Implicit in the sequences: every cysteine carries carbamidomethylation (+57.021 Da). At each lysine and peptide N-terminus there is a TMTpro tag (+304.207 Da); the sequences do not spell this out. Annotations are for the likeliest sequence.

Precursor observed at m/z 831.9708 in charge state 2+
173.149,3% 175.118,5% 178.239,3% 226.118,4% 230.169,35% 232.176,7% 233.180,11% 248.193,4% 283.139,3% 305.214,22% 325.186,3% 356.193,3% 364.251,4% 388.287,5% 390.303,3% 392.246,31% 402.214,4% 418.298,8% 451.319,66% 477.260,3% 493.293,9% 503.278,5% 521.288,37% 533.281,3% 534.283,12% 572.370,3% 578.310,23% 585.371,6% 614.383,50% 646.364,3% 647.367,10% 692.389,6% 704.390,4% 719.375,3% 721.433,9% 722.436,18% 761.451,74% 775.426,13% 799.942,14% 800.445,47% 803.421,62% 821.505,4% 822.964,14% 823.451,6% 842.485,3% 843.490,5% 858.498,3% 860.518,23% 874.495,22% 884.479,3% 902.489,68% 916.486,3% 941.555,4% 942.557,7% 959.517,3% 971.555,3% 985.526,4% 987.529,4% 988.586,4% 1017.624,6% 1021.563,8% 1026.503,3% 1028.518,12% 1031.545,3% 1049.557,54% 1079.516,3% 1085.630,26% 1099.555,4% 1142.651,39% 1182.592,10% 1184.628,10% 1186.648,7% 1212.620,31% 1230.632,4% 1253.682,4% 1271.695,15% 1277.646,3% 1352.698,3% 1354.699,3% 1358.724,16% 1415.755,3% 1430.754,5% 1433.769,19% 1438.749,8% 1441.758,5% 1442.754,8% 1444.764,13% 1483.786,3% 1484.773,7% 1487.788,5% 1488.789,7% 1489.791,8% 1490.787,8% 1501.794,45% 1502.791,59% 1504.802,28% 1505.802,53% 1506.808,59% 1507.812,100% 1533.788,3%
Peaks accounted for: 451.319 = y1, 614.383 = y2, 761.451 = y3, 860.518 = y4, 988.586 = y5, 1085.630 = y6, 1142.651 = y7, 1271.695 = y8, 392.246 = b1, 521.288 = b2, 578.310 = b3, 803.421 = b5, 902.489 = b6, 1049.557 = b7, 1212.620 = b8, 843.490 = y4-NH3, 971.555 = y5-NH3, 1253.682 = y8-H2O, 503.278 = b2-H2O, 884.479 = b6-H2O, 1031.545 = b7-H2O, 364.251 = a1, 493.293 = a2, 775.426 = a5, 874.495 = a6, 1021.563 = a7, 1184.628 = a8, 822.964 = parent-H2O^2, 823.451 = parent-NH3^2, 226.118 = int PQ, 283.139 = int GPQ, 325.186 = int PQV, 305.214 = intact tag
Assignment: SEGPQVFYK, 0.99
Mods: only the fixed ones | Formula: C65[13C]14H121N13[15N]4O21 | Calculated monoisotopic mass: 1661.9274 Da | Mass error: -0.2 ppm | Bonds covered: 8 of 8 | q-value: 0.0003 | Protein: Mitochondrial thiamine pyrophosphate carrier (SLC25A19, Q9HC21) | Protein positions: 168-176 | Neutral mass: 1661.927 Da

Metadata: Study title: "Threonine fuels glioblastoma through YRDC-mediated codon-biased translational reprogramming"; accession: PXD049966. Sample organism: Homo sapiens. Digestion was done with trypsin. Instrument: Orbitrap Fusion Lumos; fragmentation: HCD.